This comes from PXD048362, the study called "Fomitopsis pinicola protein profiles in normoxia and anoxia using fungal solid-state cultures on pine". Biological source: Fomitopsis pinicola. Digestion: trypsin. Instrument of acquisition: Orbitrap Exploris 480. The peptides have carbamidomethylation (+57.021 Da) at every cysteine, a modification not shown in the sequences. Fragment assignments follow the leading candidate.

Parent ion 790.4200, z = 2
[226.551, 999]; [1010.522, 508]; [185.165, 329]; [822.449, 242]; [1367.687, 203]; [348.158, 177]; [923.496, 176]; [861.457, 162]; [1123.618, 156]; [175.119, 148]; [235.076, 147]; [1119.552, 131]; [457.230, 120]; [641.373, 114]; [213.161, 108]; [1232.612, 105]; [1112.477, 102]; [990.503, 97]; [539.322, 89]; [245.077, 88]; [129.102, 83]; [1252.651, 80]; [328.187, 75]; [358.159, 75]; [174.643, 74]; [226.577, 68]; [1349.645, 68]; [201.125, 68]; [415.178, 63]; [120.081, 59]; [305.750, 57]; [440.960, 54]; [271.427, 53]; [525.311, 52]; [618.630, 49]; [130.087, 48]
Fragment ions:
175.12  y1
822.45  y7
923.50  y8
1010.52  y9
1123.62  y10
1252.65  y11
1367.69  y12
213.16  b2
328.19  b3
457.23  b4
185.17  a2
201.13  int. LS
245.08  int. DE
358.16  int. DEL
Possible peptides:
1. IVDELSTGTVYLNR (secure, 99%)
Calculated mass: 1578.8253 Da; Precursor error: +0.1 ppm; Explained intensity: 45%; Backbone bonds with an ion: 7 of 13; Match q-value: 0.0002; Protein match: Aldehyde dehydrogenase domain-containing protein (FOMPIDRAFT_101659, S8F5X6); Measured neutral mass: 1578.825 Da; Residues whose order the peaks leave open: I1-V2, G8-N13
Likely co-fragmented peptide: M[+15.9949]SLIEEGYPQQIR, charge 2, m/z 790.39; its peaks: b2 235.08, b3 348.16, y5 641.37, y7 861.46, y8 990.50, y9 1119.55